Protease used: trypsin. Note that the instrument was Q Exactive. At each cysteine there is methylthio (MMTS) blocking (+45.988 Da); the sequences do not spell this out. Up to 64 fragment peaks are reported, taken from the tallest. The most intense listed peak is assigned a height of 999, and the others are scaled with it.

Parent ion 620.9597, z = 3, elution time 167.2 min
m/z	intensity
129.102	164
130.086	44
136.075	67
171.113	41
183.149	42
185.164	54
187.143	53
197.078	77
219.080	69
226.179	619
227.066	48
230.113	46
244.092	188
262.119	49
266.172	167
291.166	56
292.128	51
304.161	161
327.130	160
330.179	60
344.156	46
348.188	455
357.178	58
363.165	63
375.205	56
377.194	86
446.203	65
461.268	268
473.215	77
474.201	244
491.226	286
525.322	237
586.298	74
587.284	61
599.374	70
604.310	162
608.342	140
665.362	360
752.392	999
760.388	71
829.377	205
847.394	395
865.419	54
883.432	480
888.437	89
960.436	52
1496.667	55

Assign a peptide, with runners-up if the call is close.
QTNFLQDMMSGFLGGSK (99%)

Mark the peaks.
129.102 = y1-H2O | 130.086 = y1-NH3 | 171.113 = LG internal | 219.080 = MS internal | 230.113 = b2 | 244.092 = QD internal | 262.119 = NF internal | 291.166 = y3 | 292.128 = SGF internal | 327.130 = b3-NH3 | 330.179 = y4-H2O | 344.156 = b3 | 348.188 = y4 | 357.178 = LQD internal | 363.165 = TNF internal | 375.205 = NFL internal | 461.268 = y5 | 473.215 = b4-H2O | 474.201 = b4-NH3 | 491.226 = b4 | 586.298 = b5-H2O | 587.284 = b5-NH3 | 604.310 = b5 | 608.342 = y6 | 665.362 = y7 | 752.392 = y8 | 829.377 = b7-H2O | 847.394 = b7 | 865.419 = y9-H2O | 883.432 = y9 | 1496.667 = b13-NH3

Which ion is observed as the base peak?
You are looking at y8 at m/z 752.392, which corresponds to the last 8 residues (SGFLGGSK), charge 1+.